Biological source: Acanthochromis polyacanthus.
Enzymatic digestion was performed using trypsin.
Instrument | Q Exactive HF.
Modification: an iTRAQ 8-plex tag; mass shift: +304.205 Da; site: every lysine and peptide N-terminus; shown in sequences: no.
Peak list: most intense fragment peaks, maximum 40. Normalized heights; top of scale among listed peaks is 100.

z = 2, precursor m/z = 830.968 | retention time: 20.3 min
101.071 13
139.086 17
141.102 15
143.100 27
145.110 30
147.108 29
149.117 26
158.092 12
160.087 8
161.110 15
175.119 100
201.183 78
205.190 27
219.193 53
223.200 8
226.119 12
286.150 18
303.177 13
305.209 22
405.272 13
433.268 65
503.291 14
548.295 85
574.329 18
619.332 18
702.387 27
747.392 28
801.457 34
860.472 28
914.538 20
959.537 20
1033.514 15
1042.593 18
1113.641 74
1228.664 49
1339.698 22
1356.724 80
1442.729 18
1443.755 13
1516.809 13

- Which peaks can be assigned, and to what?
  y1 +R = 175.119, y2 +Q = 303.177, y4 +SI = 503.291, y5 +A = 574.329, y6 +Q = 702.387, y7 +V = 801.457, y8 +L = 914.538, y9 +Q = 1042.593, y10 +A = 1113.641, y11 +D = 1228.664, b1 +Q = 433.268, b2 +D = 548.295, b3 +A = 619.332, b4 +Q = 747.392, b5 +L = 860.472, b6 +V = 959.537, y1-NH3 = 158.092, y2-NH3 = 286.150, a1 = 405.272, immonium Q = 101.071, whole tag = 305.209

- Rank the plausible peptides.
  QDAQLVQASIQR, almost certain, 99%

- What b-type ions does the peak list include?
  b1, b2, b3, b4, b5 and b6.

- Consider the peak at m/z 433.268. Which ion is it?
  What appears at m/z 433.268 is b1, namely the first residue (Q), charge 1+.

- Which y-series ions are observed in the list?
  y1, y2, y4, y5, y6, y7, y8, y9, y10 and y11.